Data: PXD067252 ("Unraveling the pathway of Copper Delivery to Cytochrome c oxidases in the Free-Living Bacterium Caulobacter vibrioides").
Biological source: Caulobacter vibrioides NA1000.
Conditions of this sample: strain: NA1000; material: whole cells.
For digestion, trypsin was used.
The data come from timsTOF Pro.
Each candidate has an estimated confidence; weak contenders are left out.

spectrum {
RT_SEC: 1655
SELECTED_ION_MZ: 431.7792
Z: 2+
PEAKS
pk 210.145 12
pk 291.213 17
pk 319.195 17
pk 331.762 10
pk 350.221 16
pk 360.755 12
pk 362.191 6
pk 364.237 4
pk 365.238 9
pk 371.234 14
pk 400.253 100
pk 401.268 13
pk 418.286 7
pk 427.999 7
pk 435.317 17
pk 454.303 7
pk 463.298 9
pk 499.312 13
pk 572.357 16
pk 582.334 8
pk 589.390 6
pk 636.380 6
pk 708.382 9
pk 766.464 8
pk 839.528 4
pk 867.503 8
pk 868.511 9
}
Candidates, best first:
1) LLHVPGVK | probable
Formula: C41H71N11O9; Precursor error: +0.3 ppm; Share of listed intensity explained: 37%; Cleavages seen: 3 of 7; Protein match: Cation/multidrug efflux pump acrB4 (acrB4, A0A0H3C9A9); Protein positions: 168-175; Species: Caulobacter vibrioides; Observed mass: 861.544 Da; Order taken from the database: P5-K8
Fragment ions: 350.221 (internal-LHV), 364.237 (b3), 400.253 (y4), 463.298 (b4), 636.380 (y6)